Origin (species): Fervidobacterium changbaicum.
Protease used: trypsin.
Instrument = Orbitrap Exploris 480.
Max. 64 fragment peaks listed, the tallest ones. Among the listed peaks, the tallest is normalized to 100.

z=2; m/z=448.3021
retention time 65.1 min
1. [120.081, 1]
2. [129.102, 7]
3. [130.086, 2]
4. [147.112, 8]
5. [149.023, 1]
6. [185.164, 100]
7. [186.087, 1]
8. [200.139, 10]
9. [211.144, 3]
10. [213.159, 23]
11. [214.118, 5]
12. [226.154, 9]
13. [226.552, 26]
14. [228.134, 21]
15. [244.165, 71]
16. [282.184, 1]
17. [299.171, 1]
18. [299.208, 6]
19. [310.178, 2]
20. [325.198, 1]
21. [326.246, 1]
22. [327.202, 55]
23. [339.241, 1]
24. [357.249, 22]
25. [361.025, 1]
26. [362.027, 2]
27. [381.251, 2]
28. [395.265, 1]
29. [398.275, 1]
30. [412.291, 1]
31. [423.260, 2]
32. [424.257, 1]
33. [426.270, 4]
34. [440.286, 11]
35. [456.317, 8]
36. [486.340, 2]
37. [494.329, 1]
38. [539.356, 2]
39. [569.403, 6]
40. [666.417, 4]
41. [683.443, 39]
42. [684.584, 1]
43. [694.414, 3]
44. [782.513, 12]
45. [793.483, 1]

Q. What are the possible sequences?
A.
#1 LVNLVLPK | 0.99

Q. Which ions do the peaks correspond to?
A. a2+ (185.164), y2+ (244.165), b3+ (327.202), y6+ (683.443), b2+ (213.159), y3+ (357.249), int(NL) (228.134), y7+ (782.513), b4+ (440.286), int(NL-CO) (200.139), y2-H2O+ (226.154), y4+ (456.317), y1+ (147.112), y1-H2O+ (129.102), a3+ (299.208), y5+ (569.403), int(VN) (214.118), int(VNLV) (426.270), y6-NH3+ (666.417), int(LP) (211.144), y1-NH3+ (130.086), b3-NH3+ (310.178), b5+ (539.356), b4-NH3+ (423.260), a4+ (412.291), y3-H2O+ (339.241)

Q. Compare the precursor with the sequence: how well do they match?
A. The calculated m/z equals 448.3024; accordingly, the error equals -0.7 ppm.

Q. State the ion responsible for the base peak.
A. That's a2+ at m/z 185.164, in other words the first 2 residues (LV), charge 1+, minus CO.